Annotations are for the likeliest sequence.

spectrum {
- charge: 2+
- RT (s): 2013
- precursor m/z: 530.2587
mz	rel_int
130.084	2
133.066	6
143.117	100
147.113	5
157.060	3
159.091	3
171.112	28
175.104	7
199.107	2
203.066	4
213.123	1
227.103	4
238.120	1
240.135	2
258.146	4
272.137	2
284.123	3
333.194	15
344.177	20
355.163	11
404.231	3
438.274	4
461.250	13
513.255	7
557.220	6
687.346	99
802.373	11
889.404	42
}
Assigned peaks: 147.113: y1, 333.194: y2, 404.231: y3, 461.250: y4, 687.346: y6, 344.177: y6^2+, 802.373: y7, 889.404: y8, 171.112: b2, 258.146: b3, 240.135: b3-H2O, 355.163: b4-H2O, 143.117: a2, 199.107: internal PE-CO, 203.066: internal SD, 227.103: internal PE, 284.123: internal PEG, 159.091: Imm-W
Proposed sequence: GLSDPEGAWK (confidence 99%)
Modified residues: none; Elemental formula: C47H70N12O16; Calculated monoisotopic mass: 1058.5033 Da; Error: -0.4 ppm; Share of listed intensity explained: 90%; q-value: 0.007; Organism: Homo sapiens; Peptide ends: one end was not made by the enzyme; Residues whose order the peaks leave open: G1-L2, P5-E6

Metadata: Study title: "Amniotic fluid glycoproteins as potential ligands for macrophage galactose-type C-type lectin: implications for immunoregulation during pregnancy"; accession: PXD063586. The sample originates from Homo sapiens. The protease used was trypsin. The data come from Orbitrap Exploris 480.